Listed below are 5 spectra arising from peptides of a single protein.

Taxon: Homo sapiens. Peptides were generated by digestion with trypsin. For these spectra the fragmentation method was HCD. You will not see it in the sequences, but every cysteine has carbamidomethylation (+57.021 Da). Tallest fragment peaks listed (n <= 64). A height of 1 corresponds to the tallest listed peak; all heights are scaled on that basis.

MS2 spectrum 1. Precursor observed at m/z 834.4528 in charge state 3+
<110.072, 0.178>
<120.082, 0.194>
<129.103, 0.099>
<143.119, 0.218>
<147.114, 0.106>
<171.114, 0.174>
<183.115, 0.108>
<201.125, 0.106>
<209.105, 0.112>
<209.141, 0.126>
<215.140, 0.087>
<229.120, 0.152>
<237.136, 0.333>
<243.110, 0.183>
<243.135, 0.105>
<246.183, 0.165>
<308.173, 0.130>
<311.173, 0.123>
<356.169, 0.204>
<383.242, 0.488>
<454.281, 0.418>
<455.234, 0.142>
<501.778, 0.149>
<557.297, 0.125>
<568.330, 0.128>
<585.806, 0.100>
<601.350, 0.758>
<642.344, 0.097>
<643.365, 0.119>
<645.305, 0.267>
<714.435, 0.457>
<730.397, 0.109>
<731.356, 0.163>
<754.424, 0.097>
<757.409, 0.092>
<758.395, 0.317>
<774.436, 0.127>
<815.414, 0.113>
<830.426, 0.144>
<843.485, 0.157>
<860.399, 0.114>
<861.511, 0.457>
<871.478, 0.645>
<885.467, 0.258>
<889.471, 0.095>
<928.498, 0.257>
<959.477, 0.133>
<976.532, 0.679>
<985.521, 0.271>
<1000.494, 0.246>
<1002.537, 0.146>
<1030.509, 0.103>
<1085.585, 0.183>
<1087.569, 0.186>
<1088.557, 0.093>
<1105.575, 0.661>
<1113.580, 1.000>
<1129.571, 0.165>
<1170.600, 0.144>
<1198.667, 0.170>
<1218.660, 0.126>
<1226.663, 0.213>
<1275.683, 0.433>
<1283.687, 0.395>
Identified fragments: y1 +K 147.114 | y2 +V 246.183 | y3 +H 383.242 | y4 +A 454.281 | y5 +F 601.350 | y6 +I 714.435 | y7 +F 861.511 | y8 +D 976.532 | y9 +E 1105.575 | y10 +L 1218.660 | y11 +G 1275.683 | b2 +ID 229.120 | b5 +MER 645.305 | b6 +L 758.395 | b7 +L 871.478 | b8 +G 928.498 | b9 +G 985.521 | b10 +Q 1113.580 | b10(2+) 557.297 | b11 +L 1226.663 | b12 +G 1283.687 | b12(2+) 642.344 | y1-H2O 129.103 | y9-H2O 1087.569 | y9-NH3 1088.557 | a2 201.125 | a6 730.397 | a7 843.485 | a10 1085.585 | a11 1198.667 | int. LG-CO 143.119 | int. LG 171.114 | int. AH 209.105 | int. HV-CO 209.141 | int. LE-CO 215.140 | int. HV 237.136 | int. GGQ 243.110 | int. LE 243.135 | int. AHV 308.173 | imm H 110.072 | imm F 120.082
Leading candidate: IDMERLLGGQLGLEDFIFAHVK
Certainty: 99%

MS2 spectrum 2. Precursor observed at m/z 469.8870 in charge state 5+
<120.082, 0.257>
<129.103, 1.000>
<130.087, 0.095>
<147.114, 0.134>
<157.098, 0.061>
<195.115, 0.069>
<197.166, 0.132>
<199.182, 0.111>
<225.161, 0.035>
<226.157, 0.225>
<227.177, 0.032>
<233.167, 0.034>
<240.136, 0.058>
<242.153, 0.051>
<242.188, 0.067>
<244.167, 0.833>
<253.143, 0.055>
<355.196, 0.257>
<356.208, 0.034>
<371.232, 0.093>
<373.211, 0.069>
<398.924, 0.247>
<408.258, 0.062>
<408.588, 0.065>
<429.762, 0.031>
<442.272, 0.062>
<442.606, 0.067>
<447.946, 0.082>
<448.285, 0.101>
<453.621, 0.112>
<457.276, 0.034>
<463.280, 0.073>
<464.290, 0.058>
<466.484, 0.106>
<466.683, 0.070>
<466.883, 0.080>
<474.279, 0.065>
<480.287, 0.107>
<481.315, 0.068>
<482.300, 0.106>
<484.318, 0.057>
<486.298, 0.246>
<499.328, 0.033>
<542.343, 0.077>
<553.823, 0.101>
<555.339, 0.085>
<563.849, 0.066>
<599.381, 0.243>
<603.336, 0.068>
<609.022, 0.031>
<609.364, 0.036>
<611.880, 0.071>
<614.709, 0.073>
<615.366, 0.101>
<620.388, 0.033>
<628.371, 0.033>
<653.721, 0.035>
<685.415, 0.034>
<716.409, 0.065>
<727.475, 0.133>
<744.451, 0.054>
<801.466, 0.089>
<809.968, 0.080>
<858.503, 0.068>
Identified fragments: y1 +K 147.114 | y2 +P 244.167 | y3 +E 373.211 | y4 +I 486.298 | y5 +L 599.381 | y6 +K 727.475 | y7(2+) +M 429.762 | y8(2+) +T 480.287 | y9(2+) +F 553.823 | b2 +KL 242.188 | b4 +KE 499.328 | b9(2+) 563.849 | b10(2+) +L 620.388 | b12(2+) +FT 744.451 | b13(2+) +M 809.968 | y1-H2O 129.103 | y1-NH3 130.087 | y2-H2O 226.157 | y3-H2O 355.196 | b2-NH3 225.161 | b4-H2O 481.315 | b4-NH3 482.300 | b9-NH3(2+) 555.339 | b10-NH3(2+) 611.880 | b11-NH3(2+) 685.415 | p-NH3(5+) 466.484 | int. LI-CO 199.182 | int. LI 227.177 | int. LKE 371.232 | int. TMKL 474.279 | int. LKEL 484.318 | imm F 120.082 | p-NH3(5+) 13C 466.683 | p-NH3(5+) 13C2 466.883
Leading candidate: KLKELKKEELFTMKLIEPK
Certainty: 99%

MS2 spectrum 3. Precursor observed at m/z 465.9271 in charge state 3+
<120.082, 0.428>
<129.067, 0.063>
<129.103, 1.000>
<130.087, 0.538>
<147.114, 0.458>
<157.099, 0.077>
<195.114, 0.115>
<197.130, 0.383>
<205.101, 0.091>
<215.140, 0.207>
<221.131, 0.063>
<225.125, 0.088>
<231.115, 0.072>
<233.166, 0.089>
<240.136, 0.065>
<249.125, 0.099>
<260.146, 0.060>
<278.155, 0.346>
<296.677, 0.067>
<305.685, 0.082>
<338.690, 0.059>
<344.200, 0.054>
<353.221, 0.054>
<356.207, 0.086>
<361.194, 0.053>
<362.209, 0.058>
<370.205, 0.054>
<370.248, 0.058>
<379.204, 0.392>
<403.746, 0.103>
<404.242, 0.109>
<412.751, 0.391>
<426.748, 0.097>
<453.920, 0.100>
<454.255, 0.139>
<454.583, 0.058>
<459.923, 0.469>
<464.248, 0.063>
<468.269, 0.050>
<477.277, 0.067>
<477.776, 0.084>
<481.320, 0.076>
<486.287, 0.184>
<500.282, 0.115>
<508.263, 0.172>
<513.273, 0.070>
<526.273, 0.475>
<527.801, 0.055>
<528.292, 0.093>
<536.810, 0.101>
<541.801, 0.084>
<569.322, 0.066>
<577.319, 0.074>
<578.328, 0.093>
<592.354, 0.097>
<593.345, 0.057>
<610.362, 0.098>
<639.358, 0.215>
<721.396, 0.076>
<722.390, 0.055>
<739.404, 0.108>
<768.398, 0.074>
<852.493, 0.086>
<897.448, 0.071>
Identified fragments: y1 +K 147.114 | y2 +M 278.155 | y3 +T 379.204 | y4 +F 526.273 | y5 +L 639.358 | y6 +E 768.398 | y7 +E 897.448 | y8(2+) +K 513.273 | y9(2+) +K 577.319 | y1-H2O 129.103 | y1-NH3 130.087 | y2-H2O 260.146 | y3-H2O 361.194 | y4-H2O 508.263 | b2-H2O 225.125 | b3-H2O 353.221 | b4-H2O 481.320 | b5-H2O 610.362 | b5-H2O(2+) 305.685 | b6-H2O 739.404 | b6-H2O(2+) 370.205 | b7-H2O 852.493 | b7-H2O(2+) 426.748 | b8-H2O(2+) 500.282 | a2 215.140 | p-H2O(3+) 459.923 | int. FT-CO 221.131 | int. FT-H2O 231.115 | int. FT 249.125 | int. LFT-H2O 344.200 | int. LFT 362.209 | imm F 120.082
Leading candidate: ELKKEELFTMK
Certainty: 99%

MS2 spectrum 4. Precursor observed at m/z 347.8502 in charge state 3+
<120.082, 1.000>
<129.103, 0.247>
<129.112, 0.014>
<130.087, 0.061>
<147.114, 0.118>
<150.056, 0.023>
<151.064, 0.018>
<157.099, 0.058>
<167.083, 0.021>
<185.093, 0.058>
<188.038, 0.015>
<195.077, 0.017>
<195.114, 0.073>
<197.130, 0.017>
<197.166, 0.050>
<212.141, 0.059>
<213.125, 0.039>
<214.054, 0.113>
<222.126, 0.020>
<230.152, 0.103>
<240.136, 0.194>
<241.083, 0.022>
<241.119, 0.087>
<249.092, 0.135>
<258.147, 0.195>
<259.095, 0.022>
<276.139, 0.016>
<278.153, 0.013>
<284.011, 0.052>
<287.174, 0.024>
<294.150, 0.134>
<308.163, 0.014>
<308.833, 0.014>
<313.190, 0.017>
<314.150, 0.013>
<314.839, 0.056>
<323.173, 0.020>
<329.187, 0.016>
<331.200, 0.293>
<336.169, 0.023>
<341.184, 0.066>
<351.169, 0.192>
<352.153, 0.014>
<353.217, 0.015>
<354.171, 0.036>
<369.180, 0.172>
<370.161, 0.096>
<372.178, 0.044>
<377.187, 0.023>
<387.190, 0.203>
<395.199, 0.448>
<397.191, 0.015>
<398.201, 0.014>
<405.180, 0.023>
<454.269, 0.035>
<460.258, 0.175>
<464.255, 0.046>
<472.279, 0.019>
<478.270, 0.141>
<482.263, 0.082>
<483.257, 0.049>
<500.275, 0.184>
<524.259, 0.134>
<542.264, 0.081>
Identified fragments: y1 +K 147.114 | y2 +M[Oxidation] 294.150 | y3 +T 395.199 | y4 +F 542.264 | b2 +KE 258.147 | b3 +E 387.190 | b4 +L 500.275 | y1-H2O 129.103 | y1-NH3 130.087 | y2-H2O 276.139 | y3-CH4SO 331.200 | y3-H2O 377.187 | y4-CH4SO 478.270 | y4-H2O 524.259 | b2-H2O 240.136 | b2-NH3 241.119 | b3-H2O 369.180 | b3-NH3 370.161 | b3-H2O(2+) 185.093 | b4-H2O 482.263 | a2 230.152 | a4 472.279 | int. EE-H2O 241.083 | int. TM[Oxidation] 249.092 | int. EE 259.095 | int. EEL-H2O 354.171 | int. EEL 372.178 | imm F 120.082
Leading candidate: KEELFTM[Oxidation]K
Certainty: 99%

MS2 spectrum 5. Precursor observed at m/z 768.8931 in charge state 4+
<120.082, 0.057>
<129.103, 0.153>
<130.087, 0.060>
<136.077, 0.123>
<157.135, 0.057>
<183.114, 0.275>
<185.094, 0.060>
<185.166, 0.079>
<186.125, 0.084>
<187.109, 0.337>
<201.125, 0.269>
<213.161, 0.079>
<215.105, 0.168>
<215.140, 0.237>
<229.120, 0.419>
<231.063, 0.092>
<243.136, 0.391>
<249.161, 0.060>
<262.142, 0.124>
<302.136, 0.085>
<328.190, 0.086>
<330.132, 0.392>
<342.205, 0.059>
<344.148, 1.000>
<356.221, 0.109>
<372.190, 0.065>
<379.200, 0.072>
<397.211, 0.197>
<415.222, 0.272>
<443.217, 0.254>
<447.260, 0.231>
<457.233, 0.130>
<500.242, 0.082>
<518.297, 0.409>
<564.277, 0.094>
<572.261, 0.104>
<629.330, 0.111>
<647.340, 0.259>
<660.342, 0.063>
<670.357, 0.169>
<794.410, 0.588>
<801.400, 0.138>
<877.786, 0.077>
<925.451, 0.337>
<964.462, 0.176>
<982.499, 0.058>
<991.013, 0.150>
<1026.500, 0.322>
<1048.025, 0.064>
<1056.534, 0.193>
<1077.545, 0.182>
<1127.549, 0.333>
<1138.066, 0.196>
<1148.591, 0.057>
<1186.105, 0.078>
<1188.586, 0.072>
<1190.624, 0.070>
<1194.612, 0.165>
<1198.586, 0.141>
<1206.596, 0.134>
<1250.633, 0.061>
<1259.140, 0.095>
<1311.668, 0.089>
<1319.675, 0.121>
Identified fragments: y2 +DK 262.142 | y4 +GK 447.260 | y5 +A 518.297 | y6 +E 647.340 | y7 +F 794.410 | y8 +M 925.451 | y9 +T 1026.500 | y10 +T 1127.549 | y10(2+) 564.277 | y11 +A 1198.586 | y12 +L 1311.668 | y18(2+) 991.013 | y19(2+) +M 1056.534 | y20(2+) +Y 1138.066 | y21(2+) +L 1194.612 | y22(2+) +E 1259.140 | b2 +ID 229.120 | b3 +D 344.148 | b4 +V 443.217 | y1-H2O 129.103 | y1-NH3 130.087 | y3-NH3(2+) 187.109 | y6-H2O 629.330 | y18-NH3(2+) 982.499 | y19-NH3(2+) 1048.025 | y21-NH3(2+) 1186.105 | a2 201.125 | a4 415.222 | int. VL-CO 185.166 | int. GK 186.125 | int. VL 213.161 | int. DV 215.105 | int. LE-CO 215.140 | int. DD 231.063 | int. LE 243.136 | int. DVL 328.190 | int. DDV 330.132 | int. VLE 342.205 | int. LEL 356.221 | int. AGKD 372.190 | int. DVLE 457.233 | imm F 120.082 | imm Y 136.077
Leading candidate: IDDVLELYMGIRDIDLATTMFEAGKDK
Certainty: 99%

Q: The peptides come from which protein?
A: PDZ domain-containing protein GIPC2 (GIPC2, Q8TF65).

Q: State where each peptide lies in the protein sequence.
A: IDMERLLGGQLGLEDFIFAHVK (91-112), KLKELKKEELFTMKLIEPK (181-199), ELKKEELFTMK (184-194), KEELFTMK (187-194), IDDVLELYMGIRDIDLATTMFEAGKDK (250-276).

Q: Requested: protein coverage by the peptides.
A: The covered part amounts to 68 of 315 residues (22%).